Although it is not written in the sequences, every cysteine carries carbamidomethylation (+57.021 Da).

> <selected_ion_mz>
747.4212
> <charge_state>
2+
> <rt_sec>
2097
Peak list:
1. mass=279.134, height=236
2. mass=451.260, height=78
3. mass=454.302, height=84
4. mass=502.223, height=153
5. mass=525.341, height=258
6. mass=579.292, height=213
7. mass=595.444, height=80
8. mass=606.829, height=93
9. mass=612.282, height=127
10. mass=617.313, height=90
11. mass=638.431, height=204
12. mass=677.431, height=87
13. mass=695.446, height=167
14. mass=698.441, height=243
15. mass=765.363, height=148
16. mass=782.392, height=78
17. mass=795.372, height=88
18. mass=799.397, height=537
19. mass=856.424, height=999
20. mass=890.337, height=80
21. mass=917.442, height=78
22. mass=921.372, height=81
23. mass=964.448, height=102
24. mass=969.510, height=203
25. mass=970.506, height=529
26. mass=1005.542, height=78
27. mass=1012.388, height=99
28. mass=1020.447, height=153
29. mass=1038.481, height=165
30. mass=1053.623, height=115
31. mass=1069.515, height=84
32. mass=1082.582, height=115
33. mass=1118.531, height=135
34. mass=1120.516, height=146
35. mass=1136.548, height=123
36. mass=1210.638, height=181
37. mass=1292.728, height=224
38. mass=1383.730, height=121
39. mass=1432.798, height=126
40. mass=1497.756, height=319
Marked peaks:
* 502.223 = y4
* 799.397 = y7 +PLS
* 856.424 = y8 +G
* 969.510 = y9 +I
* 1082.582 = y10 +L
* 1210.638 = y11 +Q
* 525.341 = b5
* 638.431 = b6 +I
* 695.446 = b7 +G
* 677.431 = b7-H2O
* 454.302 = internal LVQL
Top hit: ALVQLIGPLSPN[Deamidated]DR 85%
Error: +1.9 ppm | Explained intensity: 41% | Backbone bonds with an ion: 6 of 13 | Measured neutral mass: 1492.828 Da | Stretches of unproven order: A1-V3, P8-S10, P11-R14

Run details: Sample: Phytophthora nicotianae. Recorded for this sample: material: zoospore flagella membrane fraction; time: zoospore stage; medium: V8 liquid medium, then 2% water agar for 7 days, zoospores released in water; extract: membrane-enriched (Mem-PER), SDS-PAGE gel band in-gel tryptic digest. Enzyme used for proteolysis: trypsin. The instrument was timsTOF Pro.